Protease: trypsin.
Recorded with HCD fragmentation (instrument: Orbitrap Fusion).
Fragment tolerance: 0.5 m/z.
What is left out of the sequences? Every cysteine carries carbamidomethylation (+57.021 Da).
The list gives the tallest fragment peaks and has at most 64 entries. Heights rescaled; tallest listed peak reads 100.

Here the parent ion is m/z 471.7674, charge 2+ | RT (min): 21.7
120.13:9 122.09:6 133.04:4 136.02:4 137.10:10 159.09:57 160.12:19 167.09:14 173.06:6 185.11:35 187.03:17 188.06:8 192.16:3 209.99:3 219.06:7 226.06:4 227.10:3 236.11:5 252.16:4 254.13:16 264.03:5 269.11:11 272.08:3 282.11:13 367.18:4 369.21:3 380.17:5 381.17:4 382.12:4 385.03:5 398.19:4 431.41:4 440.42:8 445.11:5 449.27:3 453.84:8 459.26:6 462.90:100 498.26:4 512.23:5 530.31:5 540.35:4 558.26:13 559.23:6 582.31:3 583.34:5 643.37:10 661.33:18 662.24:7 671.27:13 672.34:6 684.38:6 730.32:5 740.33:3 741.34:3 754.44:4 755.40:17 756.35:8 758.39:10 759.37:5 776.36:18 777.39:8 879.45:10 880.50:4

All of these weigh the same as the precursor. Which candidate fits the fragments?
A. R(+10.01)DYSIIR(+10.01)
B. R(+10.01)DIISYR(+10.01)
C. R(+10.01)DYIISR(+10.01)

The answer is C. Matching b and y ions: 8 for A, 6 for B and 12 for C.

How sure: 99%
Peak assignments: 185.11 is y1; 272.08 is y2; 498.26 is y4; 661.33 is y5; 776.36 is y6; 282.11 is b2; 445.11 is b3; 558.26 is b4; 671.27 is b5; 758.39 is b6; 167.09 is y1-H2O; 367.18 is y3-H2O; 264.03 is b2-H2O; 540.35 is b4-H2O; 740.33 is b6-H2O; 530.31 is a4; 254.13 is a2 or y2-H2O; 643.37 is y5-H2O or a5; 462.90 is precursor-H2O 2+; 136.02 is Y immonium; 559.23 is b4 M+1; 662.24 is y5 M+1; 672.34 is b5 M+1; 777.39 is y6 M+1